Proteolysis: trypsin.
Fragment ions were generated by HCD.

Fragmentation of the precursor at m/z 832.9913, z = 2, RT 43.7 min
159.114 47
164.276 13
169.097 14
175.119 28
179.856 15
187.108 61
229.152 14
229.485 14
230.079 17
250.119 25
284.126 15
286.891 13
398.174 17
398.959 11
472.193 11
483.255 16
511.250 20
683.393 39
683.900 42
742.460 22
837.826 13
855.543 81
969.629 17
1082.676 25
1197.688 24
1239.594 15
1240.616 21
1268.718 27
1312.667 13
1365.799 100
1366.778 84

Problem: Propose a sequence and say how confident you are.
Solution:
#1 SVLPADNIINNILIR | 99%

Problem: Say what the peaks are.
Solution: 175.119 = y1, 742.460 = y6, 855.543 = y7, 1082.676 = y9, 1197.688 = y10, 1268.718 = y11, 1365.799 = y12, 683.393 = y12++, 187.108 = b2, 169.097 = b2-H2O, 159.114 = a2, 230.079 = internal DN, 284.126 = internal PAD, 511.250 = internal PADNI, 683.900 = y12++ M+1

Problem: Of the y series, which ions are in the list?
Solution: y1, y6, y7, y9, y10, y11 and y12.

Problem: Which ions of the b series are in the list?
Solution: b2.

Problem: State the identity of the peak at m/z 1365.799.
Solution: m/z 1365.799 corresponds to y12, i.e. the last 12 residues (PADNIINNILIR), charge 1+.

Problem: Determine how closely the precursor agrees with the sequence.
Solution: By calculation the m/z is 832.9883, which means an error of +3.6 ppm.